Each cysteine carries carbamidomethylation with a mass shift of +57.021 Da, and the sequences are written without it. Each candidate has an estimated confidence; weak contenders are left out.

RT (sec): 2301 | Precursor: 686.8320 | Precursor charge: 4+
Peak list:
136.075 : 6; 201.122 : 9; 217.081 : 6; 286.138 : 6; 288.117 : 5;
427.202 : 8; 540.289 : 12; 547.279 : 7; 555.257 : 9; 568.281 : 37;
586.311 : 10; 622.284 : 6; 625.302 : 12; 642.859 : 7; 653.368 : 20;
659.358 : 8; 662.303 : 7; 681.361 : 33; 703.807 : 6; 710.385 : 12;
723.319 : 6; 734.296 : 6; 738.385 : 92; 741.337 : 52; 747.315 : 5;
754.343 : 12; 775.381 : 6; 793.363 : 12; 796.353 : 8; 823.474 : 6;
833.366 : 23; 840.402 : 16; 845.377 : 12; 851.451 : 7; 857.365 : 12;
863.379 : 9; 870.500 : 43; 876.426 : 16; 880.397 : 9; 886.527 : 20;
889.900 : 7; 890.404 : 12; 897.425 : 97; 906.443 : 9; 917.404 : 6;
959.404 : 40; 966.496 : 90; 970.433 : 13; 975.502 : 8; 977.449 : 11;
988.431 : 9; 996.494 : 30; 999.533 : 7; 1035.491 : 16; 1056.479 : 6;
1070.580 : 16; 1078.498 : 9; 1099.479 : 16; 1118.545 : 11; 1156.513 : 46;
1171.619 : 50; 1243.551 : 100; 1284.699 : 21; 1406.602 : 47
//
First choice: GRDAPAIGIDLGTTYSCVGVWQHDR, 0.99
Mods: only the fixed ones
Chemical formula: C118H182N36O38S
Explained intensity: 64%
Stretches of unproven order: G1-A6, G12-T13, H23-R25
Annotation:
427.202	y3
555.257	y4
741.337	y5
840.402	y6
897.425	y7
996.494	y8
1156.513	y9
1243.551	y10
622.284	y10²⁺
1406.602	y11
703.807	y11²⁺
754.343	y12²⁺
833.366	y14²⁺
889.900	y15²⁺
568.281	b6
681.361	b7
738.385	b8
851.451	b9
966.496	b10
540.289	b11²⁺
723.319	y5-H2O
880.397	y7-NH3
796.353	y13-NH3²⁺
653.368	a7
710.385	a8
823.474	a9
286.138	internal GID
136.075	imm Y
890.404	y15²⁺ isotope

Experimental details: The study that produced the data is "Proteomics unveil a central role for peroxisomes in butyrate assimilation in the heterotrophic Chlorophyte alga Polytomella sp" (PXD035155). The sample derives from Polytomella sp. SAG 198.80. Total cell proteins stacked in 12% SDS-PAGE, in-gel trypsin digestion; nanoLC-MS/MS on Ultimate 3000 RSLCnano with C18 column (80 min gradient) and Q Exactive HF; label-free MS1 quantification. Sample conditions: strain: SAG 198.80; material: cells; medium: HAP medium with acetate (1 gC/L); time: exponential growth phase. Digested with trypsin. The instrument was Q Exactive HF.